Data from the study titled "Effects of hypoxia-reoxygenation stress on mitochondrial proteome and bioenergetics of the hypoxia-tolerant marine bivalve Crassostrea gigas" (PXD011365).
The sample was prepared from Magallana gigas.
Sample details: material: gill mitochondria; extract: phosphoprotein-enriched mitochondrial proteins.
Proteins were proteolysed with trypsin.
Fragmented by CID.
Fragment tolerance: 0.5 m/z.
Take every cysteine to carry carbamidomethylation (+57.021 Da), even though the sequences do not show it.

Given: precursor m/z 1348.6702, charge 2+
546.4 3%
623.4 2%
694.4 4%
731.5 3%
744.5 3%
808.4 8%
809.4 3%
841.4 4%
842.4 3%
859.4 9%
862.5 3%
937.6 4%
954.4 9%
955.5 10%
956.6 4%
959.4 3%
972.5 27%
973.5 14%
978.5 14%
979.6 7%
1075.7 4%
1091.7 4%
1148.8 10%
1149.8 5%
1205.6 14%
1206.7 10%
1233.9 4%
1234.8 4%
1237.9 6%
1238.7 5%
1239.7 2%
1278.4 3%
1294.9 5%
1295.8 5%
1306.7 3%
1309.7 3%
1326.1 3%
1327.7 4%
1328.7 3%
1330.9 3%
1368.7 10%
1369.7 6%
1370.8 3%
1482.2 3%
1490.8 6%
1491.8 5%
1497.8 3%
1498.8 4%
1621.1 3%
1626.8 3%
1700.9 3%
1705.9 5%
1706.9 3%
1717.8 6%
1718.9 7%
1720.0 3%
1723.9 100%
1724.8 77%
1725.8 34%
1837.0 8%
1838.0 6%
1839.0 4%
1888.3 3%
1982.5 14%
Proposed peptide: DLGLFGQQIPEEYGGLGLNATEFAR at M+1, 90%
Modified residues: none | Monoisotopic mass: 2694.3289 Da | Matched intensity: 77% | Bonds covered: 14 of 24
Ions assigned:
546.4 3% <b5>
623.4 2% <y5>
694.4 4% <y6>
731.5 3% <b7>
744.5 3% <unassigned>
808.4 8% <y7>
809.4 3% <y7 isotope>
841.4 4% <b8-H2O>
842.4 3% <unassigned>
859.4 9% <b8>
862.5 3% <y16++>
937.6 4% <unassigned>
954.4 9% <b9-H2O>
955.5 10% <b9-NH3>
956.6 4% <b9-NH3 isotope>
959.4 3% <unassigned>
972.5 27% <b9>
973.5 14% <b9 isotope>
978.5 14% <y9>
979.6 7% <y9 isotope>
1075.7 4% <y20++>
1091.7 4% <y10>
1148.8 10% <y11>
1149.8 5% <y11 isotope>
1205.6 14% <y12>
1206.7 10% <y12 isotope>
1233.9 4% <unassigned>
1234.8 4% <unassigned>
1237.9 6% <unassigned>
1238.7 5% <unassigned>
1239.7 2% <unassigned>
1278.4 3% <unassigned>
1294.9 5% <unassigned>
1295.8 5% <unassigned>
1306.7 3% <unassigned>
1309.7 3% <b12-H2O>
1326.1 3% <unassigned>
1327.7 4% <b12>
1328.7 3% <b12 isotope>
1330.9 3% <unassigned>
1368.7 10% <y13>
1369.7 6% <y13 isotope>
1370.8 3% <unassigned>
1482.2 3% <unassigned>
1490.8 6% <b13>
1491.8 5% <b13 isotope>
1497.8 3% <y14>
1498.8 4% <unassigned>
1621.1 3% <unassigned>
1626.8 3% <y15>
1700.9 3% <b16-NH3>
1705.9 5% <y16-H2O>
1706.9 3% <unassigned>
1717.8 6% <b16>
1718.9 7% <b16 isotope>
1720.0 3% <unassigned>
1723.9 100% <y16>
1724.8 77% <y16 isotope>
1725.8 34% <unassigned>
1837.0 8% <y17>
1838.0 6% <y17 isotope>
1839.0 4% <unassigned>
1888.3 3% <unassigned>
1982.5 14% <unassigned>